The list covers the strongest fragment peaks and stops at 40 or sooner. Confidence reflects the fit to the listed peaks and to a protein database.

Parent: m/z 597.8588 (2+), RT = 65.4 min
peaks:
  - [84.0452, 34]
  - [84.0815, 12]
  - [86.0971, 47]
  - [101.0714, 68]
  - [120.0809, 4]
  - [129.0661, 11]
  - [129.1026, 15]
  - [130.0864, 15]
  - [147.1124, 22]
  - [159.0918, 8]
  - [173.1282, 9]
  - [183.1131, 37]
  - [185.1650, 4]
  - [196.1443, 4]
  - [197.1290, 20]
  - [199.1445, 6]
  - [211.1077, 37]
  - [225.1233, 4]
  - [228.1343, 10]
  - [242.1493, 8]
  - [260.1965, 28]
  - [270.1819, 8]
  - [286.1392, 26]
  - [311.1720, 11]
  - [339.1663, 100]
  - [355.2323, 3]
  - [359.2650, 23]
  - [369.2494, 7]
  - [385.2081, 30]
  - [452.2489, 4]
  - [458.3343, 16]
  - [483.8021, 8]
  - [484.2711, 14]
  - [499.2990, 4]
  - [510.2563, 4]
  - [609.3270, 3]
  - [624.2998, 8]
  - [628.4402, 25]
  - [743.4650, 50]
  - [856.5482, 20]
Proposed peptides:
1. (pyro)-QVQIDGLVVLK (99%)
Precursor error: +0.9 ppm
Matched intensity: 88%
Backbone bonds with an ion: 9 of 10
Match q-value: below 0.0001
Protein match: Eukaryotic translation initiation factor 3 subunit H (EIF3H, O15372)
Residues: 38-48
Residues whose order the peaks leave open: Q1-V2
Labelled peaks: 84.0452 -> a1, 84.0815 -> imm K-NH3, 86.0971 -> imm L/I, 101.0714 -> imm Q, 129.1026 -> y1-H2O, 130.0864 -> y1-NH3, 147.1124 -> y1, 183.1131 -> a2, 199.1445 -> internal VV, 211.1077 -> b2, 228.1343 -> internal VQ, 242.1493 -> internal QI, 260.1965 -> y2, 270.1819 -> internal GLV, 286.1392 -> internal IDG, 311.1720 -> a3, 339.1663 -> b3, 359.2650 -> y3, 369.2494 -> internal GLVV, 385.2081 -> internal DGLV, 452.2489 -> b4, 458.3343 -> y4, 483.8021 -> y9-H2O^2, 624.2998 -> b6, 628.4402 -> y6, 743.4650 -> y7, 856.5482 -> y8

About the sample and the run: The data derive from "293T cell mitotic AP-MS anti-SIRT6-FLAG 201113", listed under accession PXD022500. The analysed material came from Homo sapiens. Conditions of this sample: strain: HEK293T; material: cells; treatment: paclitaxel (mitotic arrest); time: mitosis; medium: DMEM with 10% fetal bovine serum; extract: anti-FLAG immunoprecipitation, in-gel digest. Enzyme: trypsin. The measurements used Q Exactive HF as the mass spectrometer and HCD for fragmentation.